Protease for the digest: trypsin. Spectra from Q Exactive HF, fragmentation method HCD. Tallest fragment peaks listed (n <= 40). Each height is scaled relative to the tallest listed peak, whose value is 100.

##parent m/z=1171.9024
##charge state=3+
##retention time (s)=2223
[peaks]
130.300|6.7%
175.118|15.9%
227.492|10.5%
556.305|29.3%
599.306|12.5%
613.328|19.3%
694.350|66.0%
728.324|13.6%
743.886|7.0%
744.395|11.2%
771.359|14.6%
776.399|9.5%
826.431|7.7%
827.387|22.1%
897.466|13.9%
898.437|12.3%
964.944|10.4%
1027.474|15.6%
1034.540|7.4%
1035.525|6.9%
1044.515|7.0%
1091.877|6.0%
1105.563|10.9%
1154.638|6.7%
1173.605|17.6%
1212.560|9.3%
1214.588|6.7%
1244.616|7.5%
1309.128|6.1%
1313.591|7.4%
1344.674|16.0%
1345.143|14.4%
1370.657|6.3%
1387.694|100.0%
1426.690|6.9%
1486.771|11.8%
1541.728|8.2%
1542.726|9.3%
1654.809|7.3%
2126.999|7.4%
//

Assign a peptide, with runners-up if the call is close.
IESSSSHVAEGQTLDLNC[+57.0215]VVPGQAHAQVTWHR
Reliability: near certain

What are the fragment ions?
175.118 [y1]; 599.306 [y4]; 694.350 [y12++]; 728.324 [b7]; 743.886 [y13++]; 744.395 [y13++ iso1]; 771.359 [b15++]; 826.431 [y6]; 827.387 [b8]; 897.466 [y7]; 898.437 [b9]; 964.944 [b18++]; 1027.474 [b10]; 1034.540 [y8]; 1035.525 [y18-H2O++]; 1044.515 [y18++]; 1105.563 [y9]; 1212.560 [b12]; 1309.128 [b25++]; 1313.591 [b13]; 1370.657 [y12-NH3]; 1387.694 [y12]; 1426.690 [b14]; 1486.771 [y13]; 1541.728 [b15]; 1542.726 [b15 iso1]; 1654.809 [b16]; 2126.999 [b20]

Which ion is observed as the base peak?
The m/z 1387.694 peak is y12, meaning the last 12 residues (PGQAHAQVTWHR), charge 1+.

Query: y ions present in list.
y1, y4, y6, y7, y8, y9, y12, y13 and y18.

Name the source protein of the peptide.
Basement membrane-specific heparan sulfate proteoglycan core protein (HSPG2, A0AAA9TDR0), residues 2742 to 2773.